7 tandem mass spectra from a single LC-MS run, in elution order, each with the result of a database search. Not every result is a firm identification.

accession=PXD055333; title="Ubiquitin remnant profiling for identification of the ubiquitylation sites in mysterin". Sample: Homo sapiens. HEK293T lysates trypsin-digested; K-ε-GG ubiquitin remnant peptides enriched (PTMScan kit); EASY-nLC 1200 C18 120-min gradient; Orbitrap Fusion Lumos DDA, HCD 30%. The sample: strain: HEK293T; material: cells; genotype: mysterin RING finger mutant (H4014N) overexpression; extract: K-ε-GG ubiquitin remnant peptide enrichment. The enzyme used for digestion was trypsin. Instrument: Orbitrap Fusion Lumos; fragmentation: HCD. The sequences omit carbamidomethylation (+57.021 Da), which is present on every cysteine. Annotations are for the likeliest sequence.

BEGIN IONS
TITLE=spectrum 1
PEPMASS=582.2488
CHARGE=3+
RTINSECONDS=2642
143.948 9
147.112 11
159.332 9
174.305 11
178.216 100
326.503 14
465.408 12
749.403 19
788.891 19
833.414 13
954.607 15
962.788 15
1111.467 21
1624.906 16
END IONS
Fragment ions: y1 = 147.112 | y5 = 749.403 | y8 = 1111.467
Best candidate: NSMDSVDSCCSLK(gg)K [uncertain]

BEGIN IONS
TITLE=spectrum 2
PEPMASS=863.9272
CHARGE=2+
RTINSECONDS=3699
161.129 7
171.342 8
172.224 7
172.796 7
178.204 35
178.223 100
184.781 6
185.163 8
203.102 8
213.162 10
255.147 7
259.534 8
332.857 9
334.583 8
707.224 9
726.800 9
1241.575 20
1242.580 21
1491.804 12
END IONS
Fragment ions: a2 = 185.163 | b2 = 213.162 | y10 = 1241.575 | y10 isotope = 1242.580
Best candidate: LVICPDEGFYK(gg)SGK [uncertain]; else LVICPDEGFYKSGK(gg) [outside chance]
These differ only in where the modification sits.

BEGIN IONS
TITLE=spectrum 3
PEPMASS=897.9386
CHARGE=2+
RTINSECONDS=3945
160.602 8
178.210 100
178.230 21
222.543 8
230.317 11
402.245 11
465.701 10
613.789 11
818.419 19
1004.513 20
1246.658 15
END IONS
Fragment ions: y4 = 402.245 | y8 = 818.419 | y10 = 1004.513 | y11 = 1246.658
Best candidate: IGSCMK(gg)SVGEVMGIGR [probable]
Mods: a diglycine remnant of ubiquitin on K6
Monoisotopic mass: 1793.8586 Da
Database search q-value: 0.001

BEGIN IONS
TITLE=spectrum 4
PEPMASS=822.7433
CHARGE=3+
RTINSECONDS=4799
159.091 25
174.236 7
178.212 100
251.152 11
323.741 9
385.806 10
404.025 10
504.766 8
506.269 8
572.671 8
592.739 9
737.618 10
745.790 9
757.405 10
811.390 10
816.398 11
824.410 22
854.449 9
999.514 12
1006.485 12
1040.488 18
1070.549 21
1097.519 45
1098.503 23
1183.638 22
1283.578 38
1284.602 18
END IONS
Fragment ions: imm W = 159.091 | y7 = 824.410 | b8 = 999.514 | y9 = 1040.488 | b9 = 1070.549 | y10 = 1097.519 | b10 = 1183.638 | y11 = 1283.578
Best candidate: ALK(gg)ENITDAIWGSESNYEAIK [probable]
Mods: a diglycine remnant of ubiquitin on K3
Monoisotopic mass: 2465.2074 Da
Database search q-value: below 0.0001

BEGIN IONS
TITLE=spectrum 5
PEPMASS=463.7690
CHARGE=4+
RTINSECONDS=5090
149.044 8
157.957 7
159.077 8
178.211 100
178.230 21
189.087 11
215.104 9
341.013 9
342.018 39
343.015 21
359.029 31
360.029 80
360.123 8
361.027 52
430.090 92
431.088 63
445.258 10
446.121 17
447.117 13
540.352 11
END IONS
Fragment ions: b2 = 189.087 | y8++ = 540.352
Best candidate: STVDAEAVHK(gg)LLTLIK [uncertain]; else STVDAEAVHKLLTLIK(gg) [outside chance]
These differ only in where the modification sits.

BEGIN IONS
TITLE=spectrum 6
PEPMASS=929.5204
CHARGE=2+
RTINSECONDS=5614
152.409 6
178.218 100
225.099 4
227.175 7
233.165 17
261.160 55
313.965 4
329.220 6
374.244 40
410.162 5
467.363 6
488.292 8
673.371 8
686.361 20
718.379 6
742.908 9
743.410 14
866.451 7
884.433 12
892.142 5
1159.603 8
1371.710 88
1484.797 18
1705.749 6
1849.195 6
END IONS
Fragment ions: int. LI = 227.175 | a2 = 233.165 | b2 = 261.160 | b3 = 374.244 | y4 = 488.292 | y6 = 673.371 | y11++ = 686.361 | y12++ = 742.908 | y12++ isotope = 743.410 | y11 = 1371.710 | y12 = 1484.797
Best candidate: FLILPDMLK(gg)NAPMLK [probable]
Mods: a diglycine remnant of ubiquitin on K9
Monoisotopic mass: 1857.0256 Da
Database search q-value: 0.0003

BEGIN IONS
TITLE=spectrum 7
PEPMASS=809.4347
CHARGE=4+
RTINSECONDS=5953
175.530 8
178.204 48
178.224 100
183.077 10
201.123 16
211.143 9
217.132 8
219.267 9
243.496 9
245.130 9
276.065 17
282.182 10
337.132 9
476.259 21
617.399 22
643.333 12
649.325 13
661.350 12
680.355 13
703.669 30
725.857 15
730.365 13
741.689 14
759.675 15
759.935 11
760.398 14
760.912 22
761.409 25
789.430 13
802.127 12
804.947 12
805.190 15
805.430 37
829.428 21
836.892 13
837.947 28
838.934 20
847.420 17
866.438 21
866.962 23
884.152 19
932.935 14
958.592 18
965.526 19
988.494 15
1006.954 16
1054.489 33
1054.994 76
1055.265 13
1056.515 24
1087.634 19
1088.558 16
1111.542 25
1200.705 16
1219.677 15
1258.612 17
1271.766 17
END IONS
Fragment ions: b2-H2O = 183.077 | y5 = 617.399 | y13-H2O++ = 759.935 | precursor-H2O++++ = 804.947 | precursor-NH3++++ = 805.190 | y23+++ = 884.152 | y8 = 958.592 | y9 = 1087.634 | y10 = 1200.705 | y11 = 1271.766
Best candidate: EAAAK(gg)TFEQLHSTIGHQALEDILPFLLK [uncertain]